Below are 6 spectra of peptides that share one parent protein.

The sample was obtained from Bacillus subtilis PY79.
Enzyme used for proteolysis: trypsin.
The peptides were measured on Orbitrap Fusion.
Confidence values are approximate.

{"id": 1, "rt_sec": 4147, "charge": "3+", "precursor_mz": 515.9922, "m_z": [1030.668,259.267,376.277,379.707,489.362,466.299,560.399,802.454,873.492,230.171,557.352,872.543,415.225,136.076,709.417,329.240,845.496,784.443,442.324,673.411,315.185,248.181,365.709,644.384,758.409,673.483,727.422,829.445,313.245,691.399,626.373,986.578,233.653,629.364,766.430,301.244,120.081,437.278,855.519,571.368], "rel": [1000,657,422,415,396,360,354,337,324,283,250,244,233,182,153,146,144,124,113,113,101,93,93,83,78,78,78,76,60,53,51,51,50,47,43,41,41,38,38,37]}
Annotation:
y1	376.277
y2	489.362
y3	560.399
y4	673.483
b1	329.240
b2	442.324
b3	557.352
b4	644.384
b6	802.454
b7	873.492
b8	986.578
b4-H2O	626.373
b5-H2O	727.422
b6-H2O	784.443
a1	301.244
a7	845.496
intact tag	230.171
ID: (+229.16)-VLN(+0.98)STGALALK(+229.16) (99%)

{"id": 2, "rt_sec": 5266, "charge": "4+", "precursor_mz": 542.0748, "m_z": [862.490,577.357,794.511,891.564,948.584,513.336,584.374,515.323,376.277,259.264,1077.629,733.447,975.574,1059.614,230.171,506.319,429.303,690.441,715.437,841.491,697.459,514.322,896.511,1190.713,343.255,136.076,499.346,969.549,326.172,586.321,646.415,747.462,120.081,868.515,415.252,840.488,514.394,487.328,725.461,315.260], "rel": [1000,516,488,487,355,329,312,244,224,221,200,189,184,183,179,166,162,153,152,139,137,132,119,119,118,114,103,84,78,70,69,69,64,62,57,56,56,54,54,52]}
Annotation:
y1	376.277
y2	513.336
y3	584.374
y4	697.459
y5	794.511
y6	891.564
y7	948.584
y8	1077.629
y9	1190.713
b1	343.255
b2	506.319
b3	577.357
b4	690.441
b5	747.462
b6	862.490
b7	975.574
y8-H2O	1059.614
a1	315.260
imm. Y	136.076
intact tag	230.171
ID: (+229.16)-IYAIGDIIEGPPLAHK(+229.16) (99%)

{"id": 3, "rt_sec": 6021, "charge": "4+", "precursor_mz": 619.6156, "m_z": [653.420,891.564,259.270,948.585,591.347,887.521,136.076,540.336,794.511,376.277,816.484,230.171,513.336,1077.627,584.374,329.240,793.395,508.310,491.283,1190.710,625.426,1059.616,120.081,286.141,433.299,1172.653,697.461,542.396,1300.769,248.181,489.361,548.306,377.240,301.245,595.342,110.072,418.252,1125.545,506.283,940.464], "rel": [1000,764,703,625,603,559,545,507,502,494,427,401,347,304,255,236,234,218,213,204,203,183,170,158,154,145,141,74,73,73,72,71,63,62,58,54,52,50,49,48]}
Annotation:
y1	376.277
y2	513.336
y3	584.374
y4	697.461
y5	794.511
y6	891.564
y7	948.585
y8	1077.627
y9	1190.710
b1	329.240
b3	540.336
b4	653.420
b5	816.484
b6	887.521
b9	1172.653
y8-H2O	1059.616
a1	301.245
a4	625.426
int. IGD	286.141
imm. H	110.072
imm. Y	136.076
intact tag	230.171
ID: (+229.16)-VPNIYAIGDIIEGPPLAHK(+229.16) (99%)

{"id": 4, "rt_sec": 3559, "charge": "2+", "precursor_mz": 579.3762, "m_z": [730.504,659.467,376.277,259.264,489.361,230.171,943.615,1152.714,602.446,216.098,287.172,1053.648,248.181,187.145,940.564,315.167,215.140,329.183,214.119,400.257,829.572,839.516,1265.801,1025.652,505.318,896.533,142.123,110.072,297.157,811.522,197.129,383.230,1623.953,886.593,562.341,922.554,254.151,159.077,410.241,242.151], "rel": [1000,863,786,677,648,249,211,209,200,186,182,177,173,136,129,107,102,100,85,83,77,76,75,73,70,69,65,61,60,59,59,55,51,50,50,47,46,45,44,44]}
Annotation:
y1	376.277
y2	489.361
y3	602.446
y4	659.467
y5	730.504
y6	829.572
y7	886.593
y8	943.615
b2	215.140
b4	329.183
b2-H2O	197.129
b3-H2O	254.151
b5-H2O	410.241
a2	187.145
int. TG	159.077
int. GGV	214.119
int. TGG	216.098
int. AGL	242.151
int. TGGV	315.167
intact tag	230.171
ID: LTGGVAGLLK(+229.16) (99%)

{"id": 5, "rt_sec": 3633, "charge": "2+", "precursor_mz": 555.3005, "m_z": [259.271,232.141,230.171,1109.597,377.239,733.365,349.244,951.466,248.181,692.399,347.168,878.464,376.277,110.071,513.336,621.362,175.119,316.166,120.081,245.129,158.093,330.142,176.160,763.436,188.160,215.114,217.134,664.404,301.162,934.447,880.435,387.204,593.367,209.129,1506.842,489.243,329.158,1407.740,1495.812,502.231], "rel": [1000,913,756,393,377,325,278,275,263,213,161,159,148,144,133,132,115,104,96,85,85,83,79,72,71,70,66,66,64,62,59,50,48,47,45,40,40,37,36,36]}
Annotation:
y1	175.119
y2	232.141
y3	347.168
y5	489.243
y7	733.365
b1	377.239
b3	621.362
b4	692.399
b5	763.436
b6	878.464
y1-NH3	158.093
y2-NH3	215.114
y3-H2O	329.158
y3-NH3	330.142
a1	349.244
a3	593.367
a4	664.404
p	1109.597
int. PF-CO	217.134
int. PF	245.129
int. PFA	316.166
int. PFAA	387.204
int. PFAAN(+0.98)	502.231
imm. F	120.081
intact tag	230.171
ID: (+229.16)-FPFAAN(+0.98)GR (99%)

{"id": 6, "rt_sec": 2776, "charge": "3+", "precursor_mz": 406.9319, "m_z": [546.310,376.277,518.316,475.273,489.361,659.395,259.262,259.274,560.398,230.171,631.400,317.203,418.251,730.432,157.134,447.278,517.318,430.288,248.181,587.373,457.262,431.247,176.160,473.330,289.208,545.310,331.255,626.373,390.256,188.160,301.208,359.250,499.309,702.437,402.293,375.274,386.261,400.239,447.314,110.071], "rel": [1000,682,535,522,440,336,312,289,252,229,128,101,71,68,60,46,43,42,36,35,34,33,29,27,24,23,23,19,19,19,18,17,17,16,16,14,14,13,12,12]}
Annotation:
y1	376.277
y2	489.361
y3	560.398
b1	317.203
b2	418.251
b3	475.273
b4	546.310
b5	659.395
b6	730.432
y1-NH3	359.250
b2-H2O	400.239
b3-H2O	457.262
a1	289.208
a2	390.256
a3	447.278
a4	518.316
a5	631.400
a6	702.437
intact tag	230.171
ID: (+229.16)-STGALALK(+229.16) (99%)

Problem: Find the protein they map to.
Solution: Dihydrolipoyl dehydrogenase (pdhD, P21880).

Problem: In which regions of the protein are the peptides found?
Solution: LTGGVAGLLK (99-108), VLNSTGALALK (163-173), STGALALK (166-173), VPNIYAIGDIIEGPPLAHK (307-325), IYAIGDIIEGPPLAHK (310-325), FPFAANGR (381-388).

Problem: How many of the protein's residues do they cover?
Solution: Together they cover 48 out of 470 residues (10%).